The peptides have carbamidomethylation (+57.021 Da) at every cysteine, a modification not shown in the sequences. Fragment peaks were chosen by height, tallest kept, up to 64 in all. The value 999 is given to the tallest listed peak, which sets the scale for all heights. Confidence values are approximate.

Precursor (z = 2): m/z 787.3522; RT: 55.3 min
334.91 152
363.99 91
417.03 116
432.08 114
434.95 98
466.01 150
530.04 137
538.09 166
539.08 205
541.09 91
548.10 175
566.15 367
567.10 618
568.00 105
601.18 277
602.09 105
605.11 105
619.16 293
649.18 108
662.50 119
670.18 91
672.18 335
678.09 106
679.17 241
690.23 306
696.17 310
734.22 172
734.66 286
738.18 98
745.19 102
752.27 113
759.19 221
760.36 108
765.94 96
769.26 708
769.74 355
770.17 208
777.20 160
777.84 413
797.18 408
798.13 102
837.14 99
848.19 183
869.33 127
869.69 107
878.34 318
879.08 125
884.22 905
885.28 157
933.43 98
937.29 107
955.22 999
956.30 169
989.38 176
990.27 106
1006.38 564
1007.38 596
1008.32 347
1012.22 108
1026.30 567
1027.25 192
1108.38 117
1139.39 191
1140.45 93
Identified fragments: 334.91: y2, 466.01: y3, 567.10: y4, 696.17: y5, 797.18: y6, 884.22: y7, 955.22: y8, 1026.30: y9, 1139.39: y10, 363.99: b3, 434.95: b4, 548.10: b5, 619.16: b6, 690.23: b7, 777.20: b8, 878.34: b9, 1007.38: b10, 1108.38: b11, 937.29: y8-H2O, 417.03: b4-H2O, 601.18: b6-H2O, 672.18: b7-H2O, 759.19: b8-H2O, 989.38: b10-H2O, 679.17: y5-NH3 or y12++, 568.00: y4 iso1, 602.09: b6-H2O iso1, 760.36: b8-H2O iso1, 798.13: y6 iso1, 885.28: y7 iso1, 956.30: y8 iso1, 990.27: b10-H2O iso1, 1008.32: b10 iso1, 1027.25: y9 iso1, 1140.45: y10 iso1
Rank 1: SEFALAASTETMCR (very high, 99%)
Modified residues: only the fixed ones; Error: -0.9 ppm; Matched intensity: 63%; Backbone bonds with an ion: 10 of 13; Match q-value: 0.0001; Precursor neutral mass: 1572.690 Da; Stretches of unproven order: S1-F3, C13-R14

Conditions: Sample: Rhizobium cf. leguminosarum. Conditions of this sample: material: whole cell lysate; treatment: sulfoquinovose. Proteolysis was carried out with trypsin. Data were collected with CID fragmentation on LTQ Orbitrap Elite. Fragment masses are of low resolution, good to about 0.5 m/z.